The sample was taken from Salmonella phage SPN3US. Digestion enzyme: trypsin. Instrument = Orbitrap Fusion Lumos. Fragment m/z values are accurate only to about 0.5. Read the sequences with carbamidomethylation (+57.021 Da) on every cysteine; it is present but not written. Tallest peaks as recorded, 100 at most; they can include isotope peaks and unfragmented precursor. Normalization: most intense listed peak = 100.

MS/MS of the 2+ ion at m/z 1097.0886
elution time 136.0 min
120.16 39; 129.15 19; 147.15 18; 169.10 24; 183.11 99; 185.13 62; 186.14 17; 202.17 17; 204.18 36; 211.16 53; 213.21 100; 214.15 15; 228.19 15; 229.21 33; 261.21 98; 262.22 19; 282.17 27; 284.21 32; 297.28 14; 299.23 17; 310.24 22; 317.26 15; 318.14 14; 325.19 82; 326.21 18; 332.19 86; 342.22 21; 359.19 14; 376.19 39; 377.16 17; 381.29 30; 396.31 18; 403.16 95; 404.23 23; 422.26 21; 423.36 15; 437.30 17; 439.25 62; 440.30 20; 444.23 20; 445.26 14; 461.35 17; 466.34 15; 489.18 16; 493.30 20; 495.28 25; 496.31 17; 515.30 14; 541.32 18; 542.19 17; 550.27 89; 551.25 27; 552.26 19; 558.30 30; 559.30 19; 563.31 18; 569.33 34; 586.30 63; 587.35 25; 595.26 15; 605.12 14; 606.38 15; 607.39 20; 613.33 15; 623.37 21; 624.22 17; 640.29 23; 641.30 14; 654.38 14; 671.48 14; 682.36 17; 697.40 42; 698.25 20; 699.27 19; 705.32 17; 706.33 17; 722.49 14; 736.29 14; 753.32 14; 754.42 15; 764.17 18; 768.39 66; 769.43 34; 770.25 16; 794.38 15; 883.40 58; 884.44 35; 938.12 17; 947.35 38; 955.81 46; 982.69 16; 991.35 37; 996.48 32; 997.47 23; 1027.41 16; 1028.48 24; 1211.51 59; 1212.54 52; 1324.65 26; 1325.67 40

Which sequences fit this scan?
VLAPINNFINTLDAFFAAGGK
Estimated probability: 0.99

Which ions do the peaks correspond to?
F immonium (120.16); y1-H2O (129.15); y1 (147.15); a2 (185.13); y2 (204.18); b2 (213.21); y3 (261.21); b3 (284.21); y4 (332.19); b4 (381.29); y5 (403.16); y5 M+1 (404.23); a5 (466.34); y6 (550.27); y6 M+1 (551.25); y12 2+ (606.38); y7 (697.40); y7 M+1 (698.25); b7-NH3 (705.32); b7 (722.49); y8 (768.39); y8 M+1 (769.43); y9 (883.40); y9 M+1 (884.44); y18 2+ (955.81); b9 (982.69); y19 2+ (991.35); y10 (996.48); y10 M+1 (997.47); y12 (1211.51); y12 M+1 (1212.54); y13 (1324.65)

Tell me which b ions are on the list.
b2, b3, b4, b7 and b9.

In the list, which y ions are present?
y1, y2, y3, y4, y5, y6, y7, y8, y9, y10, y12, y13, y18 and y19.

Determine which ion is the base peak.
The signal at m/z 213.21 is annotated b2: the first 2 residues (VL), charge 1+.

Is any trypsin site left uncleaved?
No site was missed.